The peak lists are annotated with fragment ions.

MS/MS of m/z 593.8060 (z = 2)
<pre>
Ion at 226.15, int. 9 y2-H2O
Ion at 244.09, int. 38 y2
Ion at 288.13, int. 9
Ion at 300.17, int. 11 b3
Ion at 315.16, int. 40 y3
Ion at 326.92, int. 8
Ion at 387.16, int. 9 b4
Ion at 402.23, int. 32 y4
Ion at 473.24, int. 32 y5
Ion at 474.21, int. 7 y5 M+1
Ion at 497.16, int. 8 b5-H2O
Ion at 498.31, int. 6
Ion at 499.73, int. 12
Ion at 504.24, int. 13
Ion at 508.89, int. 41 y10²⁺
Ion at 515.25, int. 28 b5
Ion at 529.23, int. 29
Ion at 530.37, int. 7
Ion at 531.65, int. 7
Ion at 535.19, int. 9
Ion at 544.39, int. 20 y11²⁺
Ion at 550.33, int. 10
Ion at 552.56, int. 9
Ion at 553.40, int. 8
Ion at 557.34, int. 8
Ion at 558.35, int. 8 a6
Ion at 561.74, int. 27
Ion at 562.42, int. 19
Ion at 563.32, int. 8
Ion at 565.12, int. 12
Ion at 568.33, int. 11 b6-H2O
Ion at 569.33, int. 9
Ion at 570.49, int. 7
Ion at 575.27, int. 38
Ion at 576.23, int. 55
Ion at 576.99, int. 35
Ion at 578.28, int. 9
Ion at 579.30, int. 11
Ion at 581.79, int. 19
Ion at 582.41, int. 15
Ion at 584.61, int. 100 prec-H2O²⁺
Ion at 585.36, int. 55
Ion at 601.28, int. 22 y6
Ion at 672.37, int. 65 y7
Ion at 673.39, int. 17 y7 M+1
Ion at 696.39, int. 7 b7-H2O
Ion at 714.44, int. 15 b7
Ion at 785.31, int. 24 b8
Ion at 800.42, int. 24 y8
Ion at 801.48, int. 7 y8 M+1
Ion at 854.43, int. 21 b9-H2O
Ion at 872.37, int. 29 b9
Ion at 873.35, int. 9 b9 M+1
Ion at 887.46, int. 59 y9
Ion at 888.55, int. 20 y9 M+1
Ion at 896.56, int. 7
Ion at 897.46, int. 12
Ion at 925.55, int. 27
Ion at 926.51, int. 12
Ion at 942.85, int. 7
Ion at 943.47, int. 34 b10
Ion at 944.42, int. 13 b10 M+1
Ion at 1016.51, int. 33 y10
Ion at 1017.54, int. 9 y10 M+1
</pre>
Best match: VAESQAQASAPK
ID confidence: near certain, 99%
Not ruled out: none found
Modified residues: none | Chemical formula: C49H83N15O19 | Calculated monoisotopic mass: 1185.5990 Da | Error: -1.3 ppm | Explained intensity: 61% | Bond coverage: 10 of 11

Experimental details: The sample: run type: fraction series; organism: Methanosaeta and Candidatus Velamenicoccus archaeovorus (enrichment culture); material: cells; medium: methanogenic medium with limonene as carbon source; fraction: gel slice 10. Enzyme: trypsin. Fragmentation was carried out by CID, with LTQ Orbitrap Velos as the instrument. The fragment scans are low resolution (about ±0.5 m/z).